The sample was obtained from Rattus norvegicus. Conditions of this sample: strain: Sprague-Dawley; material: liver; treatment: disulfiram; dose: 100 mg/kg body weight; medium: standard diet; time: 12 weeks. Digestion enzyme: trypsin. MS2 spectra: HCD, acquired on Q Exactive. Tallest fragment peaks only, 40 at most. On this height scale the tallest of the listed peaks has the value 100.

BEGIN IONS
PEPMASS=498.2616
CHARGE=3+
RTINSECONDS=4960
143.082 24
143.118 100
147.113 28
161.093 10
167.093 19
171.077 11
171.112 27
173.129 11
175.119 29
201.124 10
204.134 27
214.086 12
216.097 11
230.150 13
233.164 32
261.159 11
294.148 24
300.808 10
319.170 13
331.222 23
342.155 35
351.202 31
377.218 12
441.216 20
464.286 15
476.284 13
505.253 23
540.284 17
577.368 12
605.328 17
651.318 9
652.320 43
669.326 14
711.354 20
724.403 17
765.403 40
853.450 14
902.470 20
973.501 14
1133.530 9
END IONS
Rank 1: IFH[+57.0215]QQLEVFM[+15.9949]K - about even or [+57.0215]-IFHQQLEVFM[+15.9949]K - less likely
Localization is not certain.
Precursor neutral mass: 1491.763 Da
Marked peaks for the leading candidate: 233.16 [a2] | 147.11 [y1] | 294.15 [y2] | 711.35 [b5] | 441.22 [y3] | 605.33 [y5-64] | 540.28 [y4] | 669.33 [y5] | 230.15 [y2-64] | 476.28 [y4-64] | 377.22 [y3-64] | 261.16 [b2] | 651.32 [y5-18]